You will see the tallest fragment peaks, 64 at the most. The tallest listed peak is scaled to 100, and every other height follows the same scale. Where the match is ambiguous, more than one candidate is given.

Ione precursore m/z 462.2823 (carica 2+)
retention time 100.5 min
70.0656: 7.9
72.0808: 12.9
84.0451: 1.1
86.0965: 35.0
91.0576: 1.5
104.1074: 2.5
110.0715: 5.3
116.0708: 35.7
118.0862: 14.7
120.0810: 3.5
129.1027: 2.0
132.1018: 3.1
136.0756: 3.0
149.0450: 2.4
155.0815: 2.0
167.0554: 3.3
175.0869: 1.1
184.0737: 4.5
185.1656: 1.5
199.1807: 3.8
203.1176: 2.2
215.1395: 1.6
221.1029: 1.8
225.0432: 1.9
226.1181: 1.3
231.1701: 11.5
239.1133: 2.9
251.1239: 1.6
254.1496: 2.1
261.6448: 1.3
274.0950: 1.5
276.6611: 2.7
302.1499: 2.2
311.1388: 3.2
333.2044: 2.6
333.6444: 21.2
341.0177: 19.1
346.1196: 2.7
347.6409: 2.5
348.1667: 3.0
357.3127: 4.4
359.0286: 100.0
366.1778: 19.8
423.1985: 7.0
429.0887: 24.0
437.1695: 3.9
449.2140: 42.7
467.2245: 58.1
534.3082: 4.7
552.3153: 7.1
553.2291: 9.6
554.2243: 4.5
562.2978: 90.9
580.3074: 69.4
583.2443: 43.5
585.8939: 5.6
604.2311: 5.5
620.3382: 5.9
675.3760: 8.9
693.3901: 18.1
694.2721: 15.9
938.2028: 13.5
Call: DLHTLILV 0.98
Mods: none | Formula: C43H74N10O12 | Calculated mass: 922.5488 Da | Error: +1.4 ppm | Bonds covered: 5 of 7 | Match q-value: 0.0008 | Species: Mus musculus | Measured neutral mass: 922.550 Da | Order not fixed by the main ion series: D1-H3
Ions assigned:
562.2978	b5-H2O
580.3074	b5
467.2245	b4
449.2140	b4-H2O
86.0965	L/I immonium
366.1778	b3
693.3901	b6
118.0862	y1
72.0808	V immonium
231.1701	y2
675.3760	b6-H2O
552.3153	a5
110.0715	H immonium
348.1667	b3-H2O
239.1133	int. HT
221.1029	int. HT-H2O
215.1395	int. TL

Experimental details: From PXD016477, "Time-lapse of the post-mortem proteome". The specimen is from Mus musculus. Dentaries cleaned, crushed, HCl-demineralised; pellet resuspended in ammonium bicarbonate/DTT/urea, trypsin digested; nano-LC C18 120 min gradient on Q Exactive, DDA top-10, label-free spectral counting. Sample conditions: strain: CBB6F1; material: mandible (dentary); genotype: wild type; treatment: post-mortem at 21 °C; time: 24 h post-mortem. Proteolysis: trypsin. The instrument in this experiment was Q Exactive.